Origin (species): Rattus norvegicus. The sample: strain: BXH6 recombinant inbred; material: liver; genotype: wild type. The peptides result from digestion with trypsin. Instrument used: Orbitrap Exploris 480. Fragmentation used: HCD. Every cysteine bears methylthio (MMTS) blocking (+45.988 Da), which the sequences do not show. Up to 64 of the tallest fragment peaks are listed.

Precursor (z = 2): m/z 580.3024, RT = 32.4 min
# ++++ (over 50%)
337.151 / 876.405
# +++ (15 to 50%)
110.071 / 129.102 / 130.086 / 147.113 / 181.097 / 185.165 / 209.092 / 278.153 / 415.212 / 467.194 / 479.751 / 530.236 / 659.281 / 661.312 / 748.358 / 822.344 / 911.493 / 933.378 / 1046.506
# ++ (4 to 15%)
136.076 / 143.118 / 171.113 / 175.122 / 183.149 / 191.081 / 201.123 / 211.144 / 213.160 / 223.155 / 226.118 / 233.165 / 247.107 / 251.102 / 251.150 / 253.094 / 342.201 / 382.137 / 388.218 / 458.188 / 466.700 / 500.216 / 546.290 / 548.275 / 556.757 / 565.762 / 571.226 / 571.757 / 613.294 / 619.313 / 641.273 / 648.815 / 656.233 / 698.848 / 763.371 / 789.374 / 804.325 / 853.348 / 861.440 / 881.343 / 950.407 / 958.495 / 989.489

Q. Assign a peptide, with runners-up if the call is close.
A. LGISQDSAGPSK
Conf.: near certain

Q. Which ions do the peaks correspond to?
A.
147.113  y1
388.218  y4
546.290  y6
661.312  y7
789.374  y8
876.405  y9
989.489  y10
1046.506  y11
171.113  b2
129.102  y1-H2O
130.086  y1-NH3
143.118  a2

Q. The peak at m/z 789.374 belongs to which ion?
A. The peak at m/z 789.374 belongs to y8, i.e. the last 8 residues (QDSAGPSK), charge 1+.

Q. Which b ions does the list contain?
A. b2.

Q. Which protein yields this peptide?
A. Replication termination factor 2 (Rtf2, Q3T1J8), residues 211 to 222; the same sequence is also encoded elsewhere (other genes: 1).

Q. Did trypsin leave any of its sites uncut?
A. None present.